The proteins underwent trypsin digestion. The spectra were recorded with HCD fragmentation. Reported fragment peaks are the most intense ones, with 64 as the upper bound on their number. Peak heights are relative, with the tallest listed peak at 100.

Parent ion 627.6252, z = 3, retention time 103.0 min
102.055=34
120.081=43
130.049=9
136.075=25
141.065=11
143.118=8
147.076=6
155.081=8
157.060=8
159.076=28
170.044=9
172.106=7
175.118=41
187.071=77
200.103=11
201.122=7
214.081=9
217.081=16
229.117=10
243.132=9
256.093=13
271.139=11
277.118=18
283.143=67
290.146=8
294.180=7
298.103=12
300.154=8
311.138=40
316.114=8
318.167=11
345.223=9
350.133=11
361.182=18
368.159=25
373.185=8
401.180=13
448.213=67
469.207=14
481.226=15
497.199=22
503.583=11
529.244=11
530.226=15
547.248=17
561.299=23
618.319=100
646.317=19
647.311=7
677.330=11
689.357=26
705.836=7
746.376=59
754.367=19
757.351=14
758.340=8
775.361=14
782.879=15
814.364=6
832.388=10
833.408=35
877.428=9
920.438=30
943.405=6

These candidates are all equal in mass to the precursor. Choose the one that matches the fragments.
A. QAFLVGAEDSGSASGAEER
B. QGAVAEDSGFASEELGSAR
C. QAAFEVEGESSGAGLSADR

Choice C, QAAFEVEGESSGAGLSADR. The counts of b and y ions that match are 2 for A, 2 for B and 16 for C.

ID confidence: 99%
Fragment ions: {"y6": 618.319, "EG internal": 187.071, "y4": 448.213, "y8": 746.376, "imm(F)": 120.081, "y1": 175.118, "y9": 833.408, "imm(E)": 102.055, "y10": 920.438, "SA internal": 159.076, "y7": 689.357, "y5": 561.299, "b6": 646.317, "y3": 361.182, "FE internal": 277.118, "b5": 547.248, "ES internal": 217.081, "b5-NH3": 530.226, "b7": 775.361, "b7-H2O": 757.351, "b4-NH3": 401.180, "EGE-H2O internal": 298.103, "b3": 271.139, "b5-H2O": 529.244, "SA-H2O internal": 141.065, "b2": 200.103, "b8": 832.388, "EV internal": 229.117, "EGE internal": 316.114, "b7-NH3": 758.340, "y2": 290.146, "a2": 172.106, "LS internal": 201.122, "b9-H2O": 943.405, "b8-H2O": 814.364}